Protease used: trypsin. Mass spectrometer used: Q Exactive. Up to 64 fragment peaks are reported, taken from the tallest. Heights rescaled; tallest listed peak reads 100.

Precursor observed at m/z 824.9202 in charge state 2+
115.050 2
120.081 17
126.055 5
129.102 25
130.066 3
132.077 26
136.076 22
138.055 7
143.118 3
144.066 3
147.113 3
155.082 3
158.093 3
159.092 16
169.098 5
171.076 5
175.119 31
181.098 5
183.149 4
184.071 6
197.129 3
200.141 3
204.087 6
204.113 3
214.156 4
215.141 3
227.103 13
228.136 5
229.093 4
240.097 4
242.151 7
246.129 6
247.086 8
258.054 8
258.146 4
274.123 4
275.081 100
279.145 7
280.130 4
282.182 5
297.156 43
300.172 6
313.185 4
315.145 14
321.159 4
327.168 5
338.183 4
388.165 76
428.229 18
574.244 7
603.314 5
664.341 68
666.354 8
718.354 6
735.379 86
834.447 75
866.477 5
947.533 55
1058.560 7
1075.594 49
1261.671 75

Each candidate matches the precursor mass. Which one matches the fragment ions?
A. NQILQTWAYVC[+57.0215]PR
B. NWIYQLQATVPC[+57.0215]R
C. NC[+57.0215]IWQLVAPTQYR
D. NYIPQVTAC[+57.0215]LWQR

NC[+57.0215]IWQLVAPTQYR, candidate C.

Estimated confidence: 99%
Marked peaks: 175.119 is y1+, 338.183 is y2+, 664.341 is y5+, 735.379 is y6+, 834.447 is y7+, 947.533 is y8+, 1075.594 is y9+, 1261.671 is y10+, 275.081 is b2+, 388.165 is b3+, 574.244 is b4+, 158.093 is y1-NH3+, 321.159 is y2-NH3+, 718.354 is y6-NH3+, 1058.560 is y9-NH3+, 258.054 is b2-NH3+, 247.086 is a2+, 169.098 is internal AP, 214.156 is internal QL-CO, 242.151 is internal QL, 246.129 is internal C[+57.0215]I-CO, 274.123 is internal C[+57.0215]I, 300.172 is internal IW, 315.145 is internal WQ, 327.168 is internal PTQ, 428.229 is internal IWQ, 136.076 is imm. Y, 159.092 is imm. W